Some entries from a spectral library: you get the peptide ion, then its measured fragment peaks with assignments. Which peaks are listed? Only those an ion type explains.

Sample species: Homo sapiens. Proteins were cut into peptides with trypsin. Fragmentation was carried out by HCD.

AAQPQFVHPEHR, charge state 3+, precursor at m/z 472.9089
101.07 [100] imm Q;
102.05 [23] imm E;
110.07 [41] imm H;
115.09 [60] a2;
120.08 [22] imm F;
143.08 [48] b2;
175.12 [33] y1;
269.64 [13] y4^2;
271.14 [9] b3;
312.18 [22] y2;
338.17 [12] y5^2;
373.18 [19] int PQF;
538.27 [63] y4;
573.79 [43] y9^2;
609.32 [9] int PQFVH;
628.82 [10] y10-H2O^2;
629.32 [13] y10-H2O^2+i;
675.33 [40] y5;
774.40 [14] y6;
921.47 [27] y7
Conf.: very strong, 99%